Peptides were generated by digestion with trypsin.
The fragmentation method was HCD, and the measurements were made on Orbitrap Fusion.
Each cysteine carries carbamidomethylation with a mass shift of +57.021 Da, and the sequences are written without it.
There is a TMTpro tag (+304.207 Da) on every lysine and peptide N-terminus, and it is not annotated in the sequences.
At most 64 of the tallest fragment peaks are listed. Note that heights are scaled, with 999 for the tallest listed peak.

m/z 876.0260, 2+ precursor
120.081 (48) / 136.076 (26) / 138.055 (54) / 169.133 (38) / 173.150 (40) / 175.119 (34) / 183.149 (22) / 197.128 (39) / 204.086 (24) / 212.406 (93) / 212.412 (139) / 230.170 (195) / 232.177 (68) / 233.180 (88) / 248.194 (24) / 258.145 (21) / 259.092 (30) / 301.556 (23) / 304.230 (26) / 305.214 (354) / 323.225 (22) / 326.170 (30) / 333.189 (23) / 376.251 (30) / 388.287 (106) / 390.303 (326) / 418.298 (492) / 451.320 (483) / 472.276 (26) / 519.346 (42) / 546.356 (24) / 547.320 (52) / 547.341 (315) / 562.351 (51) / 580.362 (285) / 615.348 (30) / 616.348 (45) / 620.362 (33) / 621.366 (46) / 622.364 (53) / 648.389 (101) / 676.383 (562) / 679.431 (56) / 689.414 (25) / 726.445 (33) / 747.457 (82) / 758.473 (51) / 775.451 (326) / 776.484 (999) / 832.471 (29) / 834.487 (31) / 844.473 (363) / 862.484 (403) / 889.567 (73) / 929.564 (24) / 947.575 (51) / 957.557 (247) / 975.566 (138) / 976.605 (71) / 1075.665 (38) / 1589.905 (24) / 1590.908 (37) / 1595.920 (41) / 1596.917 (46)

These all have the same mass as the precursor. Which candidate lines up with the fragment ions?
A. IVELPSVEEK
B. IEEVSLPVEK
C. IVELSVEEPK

Option B, IEEVSLPVEK.

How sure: near certain
Peak identities:
451.32 y1
580.36 y2
679.43 y3
776.48 y4
889.57 y5
976.61 y6
1075.67 y7
418.30 b1
547.34 b2
676.38 b3
775.45 b4
862.48 b5
975.57 b6
562.35 y2-H2O
758.47 y4-H2O
844.47 b5-H2O
957.56 b6-H2O
390.30 a1
519.35 a2
648.39 a3
747.46 a4
834.49 a5
947.58 a6
169.13 int(PV-CO)
197.13 int(PV)
259.09 int(EE)
326.17 int(PVE)
305.21 whole tag